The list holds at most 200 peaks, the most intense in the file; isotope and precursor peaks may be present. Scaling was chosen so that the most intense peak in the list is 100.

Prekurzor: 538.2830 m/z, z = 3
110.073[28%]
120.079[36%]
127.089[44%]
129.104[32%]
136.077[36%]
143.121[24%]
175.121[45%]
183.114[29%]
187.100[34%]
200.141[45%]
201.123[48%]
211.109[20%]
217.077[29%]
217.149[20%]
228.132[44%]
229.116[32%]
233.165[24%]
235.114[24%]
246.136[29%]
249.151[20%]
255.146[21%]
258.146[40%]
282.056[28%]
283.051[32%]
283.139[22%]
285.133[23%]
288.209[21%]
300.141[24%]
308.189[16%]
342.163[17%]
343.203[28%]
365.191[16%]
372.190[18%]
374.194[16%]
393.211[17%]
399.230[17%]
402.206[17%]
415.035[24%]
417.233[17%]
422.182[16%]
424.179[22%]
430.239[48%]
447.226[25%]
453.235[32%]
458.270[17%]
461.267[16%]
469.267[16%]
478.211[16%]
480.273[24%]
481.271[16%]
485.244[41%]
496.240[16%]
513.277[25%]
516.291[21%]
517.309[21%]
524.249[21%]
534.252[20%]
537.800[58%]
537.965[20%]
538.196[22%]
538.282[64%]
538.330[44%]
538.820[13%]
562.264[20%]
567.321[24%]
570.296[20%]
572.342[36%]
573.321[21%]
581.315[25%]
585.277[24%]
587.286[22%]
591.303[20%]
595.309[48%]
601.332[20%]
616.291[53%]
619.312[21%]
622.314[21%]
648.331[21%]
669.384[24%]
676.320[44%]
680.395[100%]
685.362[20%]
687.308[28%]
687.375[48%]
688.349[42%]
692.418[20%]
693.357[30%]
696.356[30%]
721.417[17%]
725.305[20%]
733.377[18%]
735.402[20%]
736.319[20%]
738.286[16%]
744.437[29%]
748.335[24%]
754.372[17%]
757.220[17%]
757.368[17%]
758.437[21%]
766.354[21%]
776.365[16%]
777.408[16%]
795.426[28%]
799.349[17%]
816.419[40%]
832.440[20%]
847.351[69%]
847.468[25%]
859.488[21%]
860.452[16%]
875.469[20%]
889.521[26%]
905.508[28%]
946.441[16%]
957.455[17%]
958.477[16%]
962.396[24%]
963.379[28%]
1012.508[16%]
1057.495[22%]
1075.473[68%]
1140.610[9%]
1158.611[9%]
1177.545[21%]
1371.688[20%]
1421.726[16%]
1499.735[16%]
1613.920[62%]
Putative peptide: LNNLSLYVDTPHAR, high
Elemental formula: C71H113N21O22; Calculated monoisotopic mass: 1611.8369 Da; Matched intensity: 12%; Cleavages seen: 8 of 13; Neutral mass: 1611.827 Da
Peaks accounted for: 175.12 [y1] | 480.27 [y4] | 581.32 [y5] | 696.36 [y6] | 795.43 [y7] | 958.48 [y8] | 1158.61 [y10] | 693.36 [y12++] | 228.13 [b2] | 777.41 [y7-H2O] | 1140.61 [y10-H2O] | 211.11 [b2-NH3] | 1421.73 [b13-NH3] | 200.14 [a2] | 110.07 [Imm-H] | 136.08 [Imm-Y]

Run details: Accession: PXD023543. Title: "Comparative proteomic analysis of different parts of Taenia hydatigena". Sample organism: Taenia hydatigena. Digestion enzyme: trypsin. Measurements were performed with TripleTOF 5600 as the instrument.